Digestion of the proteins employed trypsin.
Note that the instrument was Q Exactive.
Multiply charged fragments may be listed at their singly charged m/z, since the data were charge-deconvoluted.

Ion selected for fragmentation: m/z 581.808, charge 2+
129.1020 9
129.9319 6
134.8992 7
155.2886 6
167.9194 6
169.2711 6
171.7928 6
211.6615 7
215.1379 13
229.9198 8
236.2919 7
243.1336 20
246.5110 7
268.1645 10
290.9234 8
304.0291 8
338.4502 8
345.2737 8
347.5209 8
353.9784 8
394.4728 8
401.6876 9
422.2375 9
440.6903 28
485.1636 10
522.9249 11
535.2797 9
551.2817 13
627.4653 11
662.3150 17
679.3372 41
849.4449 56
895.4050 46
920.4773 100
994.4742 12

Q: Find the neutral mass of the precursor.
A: The m/z less the proton mass (1.00728), all multiplied by 2, is 1161.601 Da.

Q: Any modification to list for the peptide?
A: No, none to report.

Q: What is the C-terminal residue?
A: Lysine [K].

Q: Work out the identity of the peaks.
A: 920.4773 [y8], 849.4449 [y7], 679.3372 [y5], 243.1336 [b2], 662.3150 [y5-NH3], 551.2817 [y4], 215.1379 [a2], 422.2375 [y3], 129.1020 [y1-H2O]

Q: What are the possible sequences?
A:
1) ELAGLQEQFK 99%

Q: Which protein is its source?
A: Trans-Golgi network-localized SYP41-interacting protein 1 (TNO1, F4I9A2), residues 87 to 96 (shared; other genes: 4).

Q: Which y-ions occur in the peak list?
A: y3, y4, y5, y7 and y8.